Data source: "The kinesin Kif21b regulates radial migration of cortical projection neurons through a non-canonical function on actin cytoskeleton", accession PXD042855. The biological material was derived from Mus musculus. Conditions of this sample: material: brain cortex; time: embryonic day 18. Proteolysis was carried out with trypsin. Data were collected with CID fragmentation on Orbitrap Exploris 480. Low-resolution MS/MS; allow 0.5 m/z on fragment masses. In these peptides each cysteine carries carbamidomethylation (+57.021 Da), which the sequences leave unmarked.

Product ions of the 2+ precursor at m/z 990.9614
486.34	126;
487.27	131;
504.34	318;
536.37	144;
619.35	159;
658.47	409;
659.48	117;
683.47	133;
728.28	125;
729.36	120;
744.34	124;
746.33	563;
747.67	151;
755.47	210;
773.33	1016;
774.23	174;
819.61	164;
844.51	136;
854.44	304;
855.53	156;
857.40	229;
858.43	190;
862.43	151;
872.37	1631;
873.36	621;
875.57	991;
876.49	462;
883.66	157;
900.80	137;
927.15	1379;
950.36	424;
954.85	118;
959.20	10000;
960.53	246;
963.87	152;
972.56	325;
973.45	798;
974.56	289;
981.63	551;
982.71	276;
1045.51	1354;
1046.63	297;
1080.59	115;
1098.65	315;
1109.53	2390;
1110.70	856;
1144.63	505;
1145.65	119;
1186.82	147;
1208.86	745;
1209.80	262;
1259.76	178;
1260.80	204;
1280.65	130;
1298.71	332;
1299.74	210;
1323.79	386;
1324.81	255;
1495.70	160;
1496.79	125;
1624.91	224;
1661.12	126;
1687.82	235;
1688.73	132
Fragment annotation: 658.47 is b6 | 659.48 is b6 isotope | 755.47 is b7-H2O | 773.33 is b7 | 774.23 is b7 isotope | 854.44 is b8-H2O | 872.37 is b8 | 873.36 is b8 isotope | 927.15 is y16++ | 1098.65 is b10 | 1109.53 is y9 | 1110.70 is y9 isotope | 1208.86 is y10 | 1209.80 is y10 isotope | 1298.71 is b12 | 1299.74 is b12 isotope | 1323.79 is y11 | 1324.81 is y11 isotope | 1624.91 is y14 | 1687.82 is b15 | 1688.73 is b15 isotope
Best match: KEVEGDDVPESIM(+15.99)LEM(+15.99)K - 99%
Precursor error: +0.7 ppm; Backbone bonds with an ion: 8 of 16; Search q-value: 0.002; From protein: Heterogeneous nuclear ribonucleoprotein U-like protein 2 (Hnrnpul2, Q00PI9); Protein positions: 575-591; Residues the ladder does not order: E2-V3, E4-D6, P9-E10, S11-I12, M13-E15, M16-K17